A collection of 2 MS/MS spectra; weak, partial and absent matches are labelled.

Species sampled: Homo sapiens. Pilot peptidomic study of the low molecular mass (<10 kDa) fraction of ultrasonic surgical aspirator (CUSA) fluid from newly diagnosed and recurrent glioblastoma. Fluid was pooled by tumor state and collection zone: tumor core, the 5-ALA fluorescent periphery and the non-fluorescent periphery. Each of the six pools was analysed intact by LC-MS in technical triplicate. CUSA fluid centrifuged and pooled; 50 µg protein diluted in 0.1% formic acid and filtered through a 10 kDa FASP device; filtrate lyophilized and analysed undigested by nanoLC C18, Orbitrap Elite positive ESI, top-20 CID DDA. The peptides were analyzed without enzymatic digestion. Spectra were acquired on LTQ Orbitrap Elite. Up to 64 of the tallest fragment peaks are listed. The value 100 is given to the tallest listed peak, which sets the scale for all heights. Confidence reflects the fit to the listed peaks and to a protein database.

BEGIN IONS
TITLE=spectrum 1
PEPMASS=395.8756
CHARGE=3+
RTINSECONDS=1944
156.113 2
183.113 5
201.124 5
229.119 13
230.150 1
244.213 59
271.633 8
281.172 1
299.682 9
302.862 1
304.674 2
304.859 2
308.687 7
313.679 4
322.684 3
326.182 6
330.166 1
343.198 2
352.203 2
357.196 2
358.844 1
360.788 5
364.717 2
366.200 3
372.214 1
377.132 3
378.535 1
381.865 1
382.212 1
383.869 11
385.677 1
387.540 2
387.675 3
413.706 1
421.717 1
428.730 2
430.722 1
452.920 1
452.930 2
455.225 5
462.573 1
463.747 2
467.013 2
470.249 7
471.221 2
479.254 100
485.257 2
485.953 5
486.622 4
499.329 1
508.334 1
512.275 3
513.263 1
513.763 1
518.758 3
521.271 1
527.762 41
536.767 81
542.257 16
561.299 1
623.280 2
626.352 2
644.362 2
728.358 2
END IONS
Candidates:
1. LDTKSVSEGHL: very likely
Cleavages seen: 8 of 10
Organism: Homo sapiens
Measured neutral mass: 1184.605 Da
Marked peaks: 201.124 = a2+; 229.119 = b2+; 230.150 = internal TK; 271.633 = y5++; 313.679 = b6-H2O++; 322.684 = b6++; 326.182 = y3+; 330.166 = b3+; 357.196 = b7-H2O++; 366.200 = b7++; 421.717 = b8-H2O++; 428.730 = y8++; 430.722 = b8++; 455.225 = y4+; 470.249 = y9-H2O++; 479.254 = y9++; 518.758 = b10-H2O++; 527.762 = b10++; 536.767 = y10++; 542.257 = y5+; 626.352 = b6-H2O+; 644.362 = b6+; 728.358 = y7+

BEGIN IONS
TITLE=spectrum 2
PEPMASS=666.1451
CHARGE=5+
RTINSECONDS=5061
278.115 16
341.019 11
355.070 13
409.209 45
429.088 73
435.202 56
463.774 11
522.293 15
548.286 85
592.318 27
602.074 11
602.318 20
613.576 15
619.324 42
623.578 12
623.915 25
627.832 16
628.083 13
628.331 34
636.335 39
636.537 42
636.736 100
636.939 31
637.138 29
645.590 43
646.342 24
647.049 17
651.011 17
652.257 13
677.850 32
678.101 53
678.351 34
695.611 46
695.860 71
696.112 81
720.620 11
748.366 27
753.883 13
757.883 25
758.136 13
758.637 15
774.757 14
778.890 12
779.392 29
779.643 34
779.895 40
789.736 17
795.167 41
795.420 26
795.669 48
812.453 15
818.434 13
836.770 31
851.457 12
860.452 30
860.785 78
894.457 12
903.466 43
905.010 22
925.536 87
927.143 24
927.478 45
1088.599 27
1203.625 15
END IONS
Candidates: unknown
Measured neutral mass: 3325.689 Da